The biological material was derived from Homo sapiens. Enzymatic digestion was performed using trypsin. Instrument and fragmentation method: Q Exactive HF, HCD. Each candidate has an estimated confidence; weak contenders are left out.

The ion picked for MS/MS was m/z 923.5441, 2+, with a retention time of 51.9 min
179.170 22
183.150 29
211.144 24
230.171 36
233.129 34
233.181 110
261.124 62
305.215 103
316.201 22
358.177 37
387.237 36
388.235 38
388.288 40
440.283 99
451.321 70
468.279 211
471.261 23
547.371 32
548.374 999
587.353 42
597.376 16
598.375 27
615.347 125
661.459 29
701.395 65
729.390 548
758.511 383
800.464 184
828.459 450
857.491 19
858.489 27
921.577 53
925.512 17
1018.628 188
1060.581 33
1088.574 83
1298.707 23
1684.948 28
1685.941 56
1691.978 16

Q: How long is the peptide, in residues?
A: Number of residues: 10.

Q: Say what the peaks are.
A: 183.150 int PL-CO, 211.144 int PL, 233.129 int PY-CO, 261.124 int PY, 305.215 whole tag, 358.177 int PYP, 440.283 a1, 451.321 y1, 468.279 b1, 471.261 int PYPL, 548.374 y2, 587.353 a2, 615.347 b2, 661.459 y3, 701.395 a3, 729.390 b3, 758.511 y4, 800.464 a4, 828.459 b4, 921.577 y5, 925.512 b5, 1018.628 y6, 1060.581 a6, 1088.574 b6, 1298.707 b8

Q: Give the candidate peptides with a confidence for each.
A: (tmtpro)-YFNVPYPLPK(tmtpro) (0.99)